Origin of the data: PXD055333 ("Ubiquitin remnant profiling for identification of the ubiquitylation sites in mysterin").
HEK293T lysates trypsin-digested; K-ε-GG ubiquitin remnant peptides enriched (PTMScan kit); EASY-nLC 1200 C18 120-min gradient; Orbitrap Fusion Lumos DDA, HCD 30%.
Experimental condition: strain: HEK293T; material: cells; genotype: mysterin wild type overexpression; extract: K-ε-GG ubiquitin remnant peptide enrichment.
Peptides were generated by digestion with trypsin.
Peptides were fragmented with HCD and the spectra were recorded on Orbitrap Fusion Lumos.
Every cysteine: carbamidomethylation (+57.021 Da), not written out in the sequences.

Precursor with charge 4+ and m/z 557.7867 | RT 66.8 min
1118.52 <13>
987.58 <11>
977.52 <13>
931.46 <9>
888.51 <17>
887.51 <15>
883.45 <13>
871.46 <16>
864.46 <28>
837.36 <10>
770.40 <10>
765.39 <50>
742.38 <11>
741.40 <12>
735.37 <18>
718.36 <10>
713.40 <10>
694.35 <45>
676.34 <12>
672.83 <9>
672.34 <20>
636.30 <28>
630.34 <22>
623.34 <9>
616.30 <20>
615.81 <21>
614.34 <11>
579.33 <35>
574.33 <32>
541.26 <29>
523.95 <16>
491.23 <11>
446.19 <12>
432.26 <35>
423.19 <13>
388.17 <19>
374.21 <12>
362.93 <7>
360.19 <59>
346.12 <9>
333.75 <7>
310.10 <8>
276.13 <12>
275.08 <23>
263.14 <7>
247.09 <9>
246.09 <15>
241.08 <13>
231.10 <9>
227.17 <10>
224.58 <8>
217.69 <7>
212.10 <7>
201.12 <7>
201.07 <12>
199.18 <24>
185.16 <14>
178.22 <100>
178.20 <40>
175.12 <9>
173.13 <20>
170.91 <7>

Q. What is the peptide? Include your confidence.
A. NCLVGENHVVK(gg)VADFGLSR
Estimated probability: 99%
Lower-ranked matches: none found

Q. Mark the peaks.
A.
y7	765.39
y6	694.35
y4	432.26
y5	579.33
y8	864.46
b2	275.08
b3	388.17
y15^2	871.46
y6-H2O	676.34
y1	175.12
a2	247.09

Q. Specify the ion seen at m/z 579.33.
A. The peak at m/z 579.33 belongs to y5, i.e. the last 5 residues (FGLSR), charge 1+.

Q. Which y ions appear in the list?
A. y1, y4, y5, y6, y7, y8 and y15.

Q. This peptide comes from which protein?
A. Tyrosine-protein kinase ABL2 (ABL2, P42684), residues 414 to 432.